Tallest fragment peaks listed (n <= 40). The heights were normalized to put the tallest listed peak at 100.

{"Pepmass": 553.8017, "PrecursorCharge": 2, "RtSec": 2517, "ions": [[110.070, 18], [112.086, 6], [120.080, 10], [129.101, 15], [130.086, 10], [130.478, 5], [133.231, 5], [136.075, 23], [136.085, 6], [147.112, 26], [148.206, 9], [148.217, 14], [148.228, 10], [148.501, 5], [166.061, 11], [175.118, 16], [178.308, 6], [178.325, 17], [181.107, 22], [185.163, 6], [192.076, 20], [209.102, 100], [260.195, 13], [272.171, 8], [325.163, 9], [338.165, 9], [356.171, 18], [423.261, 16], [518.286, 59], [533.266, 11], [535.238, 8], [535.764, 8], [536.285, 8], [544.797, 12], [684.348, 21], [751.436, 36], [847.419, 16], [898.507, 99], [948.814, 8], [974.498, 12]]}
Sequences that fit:
1. AHFTNLYIK - 0.99
Calculated mass: 1105.5920 Da
Precursor mass error: -2.9 ppm
Share of listed intensity explained: 72%
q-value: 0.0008
Precursor neutral mass: 1105.589 Da
Residues the ladder does not order: T4-L6
Fragment matches: 147.112 y(1), 260.195 y(2), 423.261 y(3), 751.436 y(6), 898.507 y(7), 518.286 y(8)^2+, 209.102 b(2), 356.171 b(3), 684.348 b(6), 847.419 b(7), 129.101 y(1)-H2O, 130.086 y(1)-NH3, 338.165 b(3)-H2O, 181.107 a(2), 544.797 precursor-H2O^2+, 110.070 immonium H, 120.080 immonium F, 136.075 immonium Y

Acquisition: Organisms in this study: Yarrowia lipolytica and Rhodotorula toruloides. Sample conditions: strain: IFO0880; material: cells; method: label-free data-dependent acquisition, Orbitrap Fusion Lumos. Proteins were proteolysed with trypsin. Dissociation method: HCD.